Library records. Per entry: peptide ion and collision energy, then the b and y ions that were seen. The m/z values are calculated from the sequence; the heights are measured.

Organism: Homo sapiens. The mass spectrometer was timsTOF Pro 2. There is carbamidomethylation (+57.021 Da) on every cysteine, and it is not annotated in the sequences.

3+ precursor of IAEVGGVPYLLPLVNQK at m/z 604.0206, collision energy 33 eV
(314.171 510) b3
(389.214 479) y3
(488.283 999) y4
(527.282 489) b6
(601.367 947) y5
(626.351 583) b7
(698.420 989) y6
(699.411 677) y13²⁺
(723.404 531) b8
(811.504 864) y7
(886.467 593) b9
(924.588 572) y8
(999.551 489) b10
(1184.704 572) y10

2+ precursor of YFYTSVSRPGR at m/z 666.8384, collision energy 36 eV
(311.139 786) b2
(329.193 819) y3
(485.294 640) y4
(575.250 977) b4
(662.282 763) b5
(671.395 730) y6
(758.427 674) y7
(848.383 202) b7
(859.474 999) y8
(1004.484 606) b8
(1022.538 685) y9

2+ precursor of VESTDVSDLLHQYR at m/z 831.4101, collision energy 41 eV
(316.150 867) b3
(338.182 902) y2
(466.241 395) y3
(532.225 715) b5
(603.300 368) y4
(631.293 430) b6
(716.384 389) y5
(829.468 631) y6
(833.352 520) b8
(944.495 534) y7
(946.436 375) b9
(1031.527 999) y8
(1059.520 500) b10
(1130.595 305) y9
(1245.622 257) y10
(1346.670 423) y11
(1433.702 236) y12
(1562.745 437) y13